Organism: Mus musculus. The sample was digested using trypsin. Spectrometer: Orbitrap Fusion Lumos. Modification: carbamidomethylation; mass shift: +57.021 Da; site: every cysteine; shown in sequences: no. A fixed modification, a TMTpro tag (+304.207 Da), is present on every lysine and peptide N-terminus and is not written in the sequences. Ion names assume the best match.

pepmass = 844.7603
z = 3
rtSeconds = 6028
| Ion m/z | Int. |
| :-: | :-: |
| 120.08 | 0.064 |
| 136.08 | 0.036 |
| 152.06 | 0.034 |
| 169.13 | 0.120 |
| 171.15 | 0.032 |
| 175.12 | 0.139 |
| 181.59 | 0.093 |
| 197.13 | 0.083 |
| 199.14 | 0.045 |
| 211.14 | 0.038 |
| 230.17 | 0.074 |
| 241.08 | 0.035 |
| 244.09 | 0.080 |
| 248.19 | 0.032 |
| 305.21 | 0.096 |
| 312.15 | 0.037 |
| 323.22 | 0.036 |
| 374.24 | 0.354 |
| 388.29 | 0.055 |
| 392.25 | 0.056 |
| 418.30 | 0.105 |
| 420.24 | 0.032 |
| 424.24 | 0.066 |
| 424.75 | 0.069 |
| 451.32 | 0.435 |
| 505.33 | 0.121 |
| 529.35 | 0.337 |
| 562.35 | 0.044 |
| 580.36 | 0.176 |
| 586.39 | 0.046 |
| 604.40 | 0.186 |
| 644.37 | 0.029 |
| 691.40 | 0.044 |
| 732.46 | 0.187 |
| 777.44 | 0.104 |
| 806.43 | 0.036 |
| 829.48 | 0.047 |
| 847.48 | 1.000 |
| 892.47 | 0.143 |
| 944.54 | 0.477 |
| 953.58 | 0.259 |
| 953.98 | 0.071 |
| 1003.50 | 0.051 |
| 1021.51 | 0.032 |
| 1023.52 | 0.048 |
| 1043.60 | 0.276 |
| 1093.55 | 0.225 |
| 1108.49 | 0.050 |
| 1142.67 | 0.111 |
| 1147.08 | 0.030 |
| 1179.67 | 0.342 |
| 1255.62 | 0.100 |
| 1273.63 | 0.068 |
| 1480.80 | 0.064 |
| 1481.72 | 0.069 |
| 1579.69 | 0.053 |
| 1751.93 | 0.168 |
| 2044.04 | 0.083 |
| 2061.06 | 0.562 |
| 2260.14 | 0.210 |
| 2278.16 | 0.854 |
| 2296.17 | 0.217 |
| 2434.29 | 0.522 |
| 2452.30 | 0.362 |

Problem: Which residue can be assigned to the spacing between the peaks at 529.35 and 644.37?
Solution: A difference of 115.02 is observed; it matches aspartate (D), residue mass 115.03.

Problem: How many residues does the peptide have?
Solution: Number of residues: 19.

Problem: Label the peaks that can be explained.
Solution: 175.12: y1, 529.35: y4, 644.37: y5, 953.58: y8, 1179.67: y10, 1480.80: y13, 1751.93: y15, 2061.06: y18, 1579.69: b11, 2044.04: y18-NH3, 420.24: b5-H3PO4 2+, 1255.62: b9-H3PO4, 1481.72: b11-H3PO4, 305.21: whole tag

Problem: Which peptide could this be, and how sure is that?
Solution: S[Phospho]PPDRDATEPEPLVDQLIR
Confidence: confident, 99%

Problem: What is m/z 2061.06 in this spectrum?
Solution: m/z 2061.06 is labelled y18, which refers to the last 18 residues (PPDRDATEPEPLVDQLIR), charge 1+.

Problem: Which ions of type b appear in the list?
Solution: b11.